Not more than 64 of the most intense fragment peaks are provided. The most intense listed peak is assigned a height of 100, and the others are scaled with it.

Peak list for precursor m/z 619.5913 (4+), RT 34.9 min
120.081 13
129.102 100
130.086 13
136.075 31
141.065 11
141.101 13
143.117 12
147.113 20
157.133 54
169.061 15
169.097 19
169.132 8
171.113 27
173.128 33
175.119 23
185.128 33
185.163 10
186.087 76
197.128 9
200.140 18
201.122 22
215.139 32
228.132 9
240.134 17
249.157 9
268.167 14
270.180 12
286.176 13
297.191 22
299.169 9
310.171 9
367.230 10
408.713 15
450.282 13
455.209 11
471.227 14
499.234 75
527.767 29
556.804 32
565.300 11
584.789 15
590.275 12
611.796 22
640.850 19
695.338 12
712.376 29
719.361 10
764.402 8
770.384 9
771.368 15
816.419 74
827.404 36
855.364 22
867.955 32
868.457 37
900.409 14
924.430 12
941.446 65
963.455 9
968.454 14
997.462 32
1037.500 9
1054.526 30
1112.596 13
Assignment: ALTVVEKPVEEPAPAKPASASLDR, highly likely
Modified residues: none
Molecular formula: C109H183N29O36
Calculated mass: 2474.3381 Da
Backbone bonds with an ion: 8 of 23
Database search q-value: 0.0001
Annotation: 175.119 -> y1, 719.361 -> y7, 816.419 -> y8, 408.713 -> y8++, 1112.596 -> y11, 556.804 -> y11++, 640.850 -> y13++, 867.955 -> y17++, 764.402 -> y22+++, 185.128 -> b2, 286.176 -> b3, 268.167 -> b3-H2O, 367.230 -> b4-H2O, 157.133 -> a2, 240.134 -> internal APA, 297.191 -> internal PAK, 868.457 -> y17++ M+1

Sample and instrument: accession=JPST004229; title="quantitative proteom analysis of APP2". Species sampled: Arabidopsis thaliana. Protease for the digest: trypsin. Spectra from Orbitrap Exploris 480, fragmentation method HCD.